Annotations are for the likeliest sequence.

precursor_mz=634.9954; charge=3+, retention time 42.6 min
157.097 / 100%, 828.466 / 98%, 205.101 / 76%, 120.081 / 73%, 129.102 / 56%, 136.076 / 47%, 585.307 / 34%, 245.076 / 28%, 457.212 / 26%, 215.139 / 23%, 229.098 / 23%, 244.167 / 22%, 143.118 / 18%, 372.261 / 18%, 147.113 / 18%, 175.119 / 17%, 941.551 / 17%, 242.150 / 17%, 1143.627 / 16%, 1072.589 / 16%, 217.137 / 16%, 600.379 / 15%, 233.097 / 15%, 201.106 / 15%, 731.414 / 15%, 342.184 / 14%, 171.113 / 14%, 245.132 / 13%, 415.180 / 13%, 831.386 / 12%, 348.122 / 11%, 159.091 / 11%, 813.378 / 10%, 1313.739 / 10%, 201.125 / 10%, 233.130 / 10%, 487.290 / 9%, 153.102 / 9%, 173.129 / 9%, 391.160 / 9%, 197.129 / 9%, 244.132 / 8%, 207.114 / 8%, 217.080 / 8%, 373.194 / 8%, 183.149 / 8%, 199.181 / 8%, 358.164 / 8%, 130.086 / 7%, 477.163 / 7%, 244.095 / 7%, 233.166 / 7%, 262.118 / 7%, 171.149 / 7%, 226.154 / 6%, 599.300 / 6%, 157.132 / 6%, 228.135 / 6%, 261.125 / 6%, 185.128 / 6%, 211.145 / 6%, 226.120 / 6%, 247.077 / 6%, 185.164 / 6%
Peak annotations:
ion	m/z
y1	147.113
y2	244.167
y3	372.261
y4	487.290
y5	600.379
y6	731.414
y7	828.466
y8	941.551
y9	1072.589
y10	1143.627
y12	1313.739
b2	233.097
b3	348.122
b4	477.163
b8	831.386
y1-H2O	129.102
y1-NH3	130.086
y2-H2O	226.154
b8-H2O	813.378
a2	205.101
int GLA	242.150
int MLP	342.184
int DEI	358.164
int GLAM	373.194
int DEIG	415.180
int PMLD	457.212
int PMLDK	585.307
Candidate: TMDEIGLAMLPMLDKPK
Confidence: confident, 99%
Chemical formula: C83H143N19O25S3 | Theoretical neutral mass: 1901.9665 Da | Mass error: -1.1 ppm | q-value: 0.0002 | Observed mass: 1901.964 Da

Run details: Digestion: trypsin. These are HCD spectra acquired on Q Exactive HF.